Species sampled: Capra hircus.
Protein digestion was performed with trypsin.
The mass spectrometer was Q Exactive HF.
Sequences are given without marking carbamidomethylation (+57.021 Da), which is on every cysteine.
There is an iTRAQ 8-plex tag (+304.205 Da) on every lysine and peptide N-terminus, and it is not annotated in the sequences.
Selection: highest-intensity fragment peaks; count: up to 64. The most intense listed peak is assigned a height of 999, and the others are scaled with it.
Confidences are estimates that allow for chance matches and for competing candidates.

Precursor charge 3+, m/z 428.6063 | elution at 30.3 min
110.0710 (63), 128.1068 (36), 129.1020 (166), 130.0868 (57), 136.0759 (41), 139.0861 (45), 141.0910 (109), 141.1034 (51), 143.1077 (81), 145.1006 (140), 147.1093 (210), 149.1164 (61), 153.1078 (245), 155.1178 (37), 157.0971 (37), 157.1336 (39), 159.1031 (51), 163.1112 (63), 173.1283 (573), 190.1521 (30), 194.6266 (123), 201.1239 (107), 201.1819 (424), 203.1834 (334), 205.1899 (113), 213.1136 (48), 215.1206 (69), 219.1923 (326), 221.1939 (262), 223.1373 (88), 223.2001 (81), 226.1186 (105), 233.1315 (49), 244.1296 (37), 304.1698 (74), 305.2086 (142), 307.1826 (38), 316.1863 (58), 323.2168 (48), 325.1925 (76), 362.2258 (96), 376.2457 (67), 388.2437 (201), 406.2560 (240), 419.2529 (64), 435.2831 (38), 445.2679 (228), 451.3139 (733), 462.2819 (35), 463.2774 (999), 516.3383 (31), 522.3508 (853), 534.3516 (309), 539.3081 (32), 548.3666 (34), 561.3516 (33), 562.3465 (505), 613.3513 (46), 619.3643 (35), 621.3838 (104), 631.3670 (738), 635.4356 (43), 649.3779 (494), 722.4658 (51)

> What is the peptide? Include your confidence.
TGVSIAK
How sure: 99%

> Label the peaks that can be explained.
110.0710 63 unknown
128.1068 36 unknown
129.1020 166 int(GV-28)
130.0868 57 unknown
136.0759 41 unknown
139.0861 45 unknown
141.0910 109 unknown
141.1034 51 unknown
143.1077 81 unknown
145.1006 140 unknown
147.1093 210 unknown
149.1164 61 unknown
153.1078 245 unknown
155.1178 37 unknown
157.0971 37 int(GV)
157.1336 39 unknown
159.1031 51 unknown
163.1112 63 unknown
173.1283 573 unknown
190.1521 30 unknown
194.6266 123 unknown
201.1239 107 unknown
201.1819 424 unknown
203.1834 334 unknown
205.1899 113 unknown
213.1136 48 unknown
215.1206 69 unknown
219.1923 326 unknown
221.1939 262 unknown
223.1373 88 unknown
223.2001 81 unknown
226.1186 105 int(GVS-18)
233.1315 49 unknown
244.1296 37 int(GVS)
304.1698 74 unknown
305.2086 142 intact tag
307.1826 38 unknown
316.1863 58 unknown
323.2168 48 unknown
325.1925 76 unknown
362.2258 96 unknown
376.2457 67 unknown
388.2437 201 unknown
406.2560 240 b(1)
419.2529 64 unknown
435.2831 38 a(2)
445.2679 228 b(2)-18
451.3139 733 y(1)
462.2819 35 unknown
463.2774 999 b(2)
516.3383 31 unknown
522.3508 853 y(2)
534.3516 309 a(3)
539.3081 32 unknown
548.3666 34 unknown
561.3516 33 unknown
562.3465 505 b(3)
613.3513 46 unknown
619.3643 35 unknown
621.3838 104 a(4)
631.3670 738 b(4)-18
635.4356 43 y(3)
649.3779 494 b(4)
722.4658 51 y(4)

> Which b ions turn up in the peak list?
b1, b2, b3 and b4.

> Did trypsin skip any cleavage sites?
Zero missed sites.

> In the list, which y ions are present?
y1, y2, y3 and y4.

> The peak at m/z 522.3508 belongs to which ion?
The annotation at m/z 522.3508 is y(2), which stands for the last 2 residues (AK), charge 1+.